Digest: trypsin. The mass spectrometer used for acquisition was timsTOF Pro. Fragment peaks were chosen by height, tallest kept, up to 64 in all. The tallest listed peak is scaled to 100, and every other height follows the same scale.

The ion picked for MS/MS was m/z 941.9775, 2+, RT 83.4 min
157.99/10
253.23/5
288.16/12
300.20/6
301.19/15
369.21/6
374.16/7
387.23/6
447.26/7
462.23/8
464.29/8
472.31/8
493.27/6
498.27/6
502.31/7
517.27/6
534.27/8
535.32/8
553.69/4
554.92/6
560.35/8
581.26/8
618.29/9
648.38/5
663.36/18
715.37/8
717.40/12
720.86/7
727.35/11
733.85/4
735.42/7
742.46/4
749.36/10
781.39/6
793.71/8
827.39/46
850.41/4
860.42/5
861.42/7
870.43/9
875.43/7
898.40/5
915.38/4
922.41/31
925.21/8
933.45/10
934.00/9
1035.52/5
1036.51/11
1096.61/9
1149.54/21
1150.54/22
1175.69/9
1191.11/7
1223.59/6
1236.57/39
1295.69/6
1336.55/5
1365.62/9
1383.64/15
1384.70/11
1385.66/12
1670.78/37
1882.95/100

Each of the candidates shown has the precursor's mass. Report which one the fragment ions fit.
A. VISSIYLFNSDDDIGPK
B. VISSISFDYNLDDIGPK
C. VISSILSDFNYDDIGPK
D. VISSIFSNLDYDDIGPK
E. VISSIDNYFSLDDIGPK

Select D (VISSIFSNLDYDDIGPK).

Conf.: almost certain
Labelled peaks: 288.16 = internal ISS, 301.19 = y3, 369.21 = b4-18, 387.23 = b4, 827.39 = y15-17(2+), 922.41 = y8, 933.45 = parent-17(2+), 1035.52 = y9, 1149.54 = y10, 1150.54 = y10+i, 1236.57 = y11, 1365.62 = y12-18, 1383.64 = y12, 1670.78 = y15, 1882.95 = parent